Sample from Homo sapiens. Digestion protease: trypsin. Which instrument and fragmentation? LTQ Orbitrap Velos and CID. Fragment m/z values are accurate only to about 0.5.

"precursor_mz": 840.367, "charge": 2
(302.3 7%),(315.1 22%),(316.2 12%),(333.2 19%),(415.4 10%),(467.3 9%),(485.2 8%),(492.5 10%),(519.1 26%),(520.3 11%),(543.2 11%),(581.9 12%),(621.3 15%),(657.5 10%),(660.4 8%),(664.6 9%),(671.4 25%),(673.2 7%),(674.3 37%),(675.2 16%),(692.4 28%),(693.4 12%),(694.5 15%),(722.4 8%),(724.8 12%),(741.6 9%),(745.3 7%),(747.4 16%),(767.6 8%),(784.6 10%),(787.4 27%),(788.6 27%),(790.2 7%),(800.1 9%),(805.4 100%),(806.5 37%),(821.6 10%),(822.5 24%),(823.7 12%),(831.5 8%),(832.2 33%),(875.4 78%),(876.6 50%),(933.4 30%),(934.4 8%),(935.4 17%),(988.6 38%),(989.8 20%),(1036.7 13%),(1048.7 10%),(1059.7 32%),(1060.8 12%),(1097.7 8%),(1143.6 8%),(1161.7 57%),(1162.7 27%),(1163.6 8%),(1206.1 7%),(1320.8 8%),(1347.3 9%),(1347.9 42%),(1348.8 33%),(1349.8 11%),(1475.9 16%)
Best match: M(+15.99)TDQEAIQDLWQW (confidence 0.99)
Formula: C74H106N18O25S | Calculated monoisotopic mass: 1678.7297 Da | Intensity explained: 64% | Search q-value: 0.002 | Source protein: Nucleophosmin (NPM1, P06748) | Protein positions: 278-290 | Taxon: Homo sapiens | Neutral mass: 1678.719 Da | Residues whose order the peaks leave open: M1-Q4
Matched peaks:
(302.3 7%) [n/a],(315.1 22%) [y2-H2O],(316.2 12%) [n/a],(333.2 19%) [y2],(415.4 10%) [n/a],(467.3 9%) [n/a],(485.2 8%) [n/a],(492.5 10%) [b4],(519.1 26%) [y3],(520.3 11%) [y3 isotope],(543.2 11%) [n/a],(581.9 12%) [n/a],(621.3 15%) [b5],(657.5 10%) [n/a],(660.4 8%) [n/a],(664.6 9%) [n/a],(671.4 25%) [n/a],(673.2 7%) [n/a],(674.3 37%) [b6-H2O],(675.2 16%) [b6-H2O isotope],(692.4 28%) [b6],(693.4 12%) [b6 isotope],(694.5 15%) [n/a],(722.4 8%) [n/a],(724.8 12%) [n/a],(741.6 9%) [n/a],(745.3 7%) [n/a],(747.4 16%) [y5],(767.6 8%) [n/a],(784.6 10%) [n/a],(787.4 27%) [b7-H2O],(788.6 27%) [n/a],(790.2 7%) [n/a],(800.1 9%) [n/a],(805.4 100%) [b7],(806.5 37%) [b7 isotope],(821.6 10%) [n/a],(822.5 24%) [n/a],(823.7 12%) [n/a],(831.5 8%) [prec-H2O 2+],(832.2 33%) [n/a],(875.4 78%) [y6],(876.6 50%) [n/a],(933.4 30%) [b8],(934.4 8%) [b8 isotope],(935.4 17%) [n/a],(988.6 38%) [y7],(989.8 20%) [y7 isotope],(1036.7 13%) [n/a],(1048.7 10%) [b9],(1059.7 32%) [y8],(1060.8 12%) [y8 isotope],(1097.7 8%) [n/a],(1143.6 8%) [b10-H2O],(1161.7 57%) [b10],(1162.7 27%) [b10 isotope],(1163.6 8%) [n/a],(1206.1 7%) [n/a],(1320.8 8%) [n/a],(1347.3 9%) [n/a],(1347.9 42%) [b11],(1348.8 33%) [b11 isotope],(1349.8 11%) [n/a],(1475.9 16%) [b12]